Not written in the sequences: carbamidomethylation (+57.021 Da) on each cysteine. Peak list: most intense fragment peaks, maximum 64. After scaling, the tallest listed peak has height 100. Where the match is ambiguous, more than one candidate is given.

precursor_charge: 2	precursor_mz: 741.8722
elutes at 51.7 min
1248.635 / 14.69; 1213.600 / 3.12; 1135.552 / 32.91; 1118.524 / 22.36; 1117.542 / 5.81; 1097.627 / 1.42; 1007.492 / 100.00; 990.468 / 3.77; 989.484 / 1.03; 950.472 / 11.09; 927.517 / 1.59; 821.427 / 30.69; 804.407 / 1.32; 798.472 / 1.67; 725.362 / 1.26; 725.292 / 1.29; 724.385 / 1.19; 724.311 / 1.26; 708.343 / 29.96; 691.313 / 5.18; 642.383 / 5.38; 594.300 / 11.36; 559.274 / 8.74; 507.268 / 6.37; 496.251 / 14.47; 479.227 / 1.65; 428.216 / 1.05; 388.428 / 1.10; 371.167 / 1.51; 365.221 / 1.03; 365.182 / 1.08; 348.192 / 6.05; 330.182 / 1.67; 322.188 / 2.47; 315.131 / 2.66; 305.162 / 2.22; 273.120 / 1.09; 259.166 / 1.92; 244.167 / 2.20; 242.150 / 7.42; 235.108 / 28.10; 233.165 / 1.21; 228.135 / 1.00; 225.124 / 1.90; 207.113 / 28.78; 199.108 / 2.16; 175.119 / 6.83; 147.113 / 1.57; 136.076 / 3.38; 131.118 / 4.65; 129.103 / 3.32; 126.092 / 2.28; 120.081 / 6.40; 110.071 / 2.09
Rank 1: SFLQGEINSGQFR
Match confidence: 99%
Mods: none
Error: +2.4 ppm
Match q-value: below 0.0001
Protein match: Uncharacterized protein (FUT82_07650, A0A0B7H030)
Protein positions: 188-200
Stretches of unproven order: S1-F2, G10-Q11
Explained peaks: 175.12 [y1] | 322.19 [y2] | 507.27 [y4] | 594.30 [y5] | 708.34 [y6] | 821.43 [y7] | 950.47 [y8] | 1007.49 [y9] | 1135.55 [y10] | 1248.64 [y11] | 235.11 [b2] | 348.19 [b3] | 305.16 [y2-NH3] | 691.31 [y6-NH3] | 804.41 [y7-NH3] | 989.48 [y9-H2O] | 990.47 [y9-NH3] | 1117.54 [y10-H2O] | 1118.52 [y10-NH3] | 559.27 [y10-H2O++] | 330.18 [b3-H2O] | 207.11 [a2] | 228.14 [int IN] | 242.15 [int LQ] | 273.12 [int SGQ] | 315.13 [int QGE] | 428.22 [int LQGE] | 120.08 [immonium F]

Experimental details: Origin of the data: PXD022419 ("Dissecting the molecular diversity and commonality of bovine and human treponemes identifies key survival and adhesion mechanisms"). Experimental condition: organism: Treponema phagedenis; material: cell pellet. Protease: trypsin. The instrument in this experiment was Q Exactive.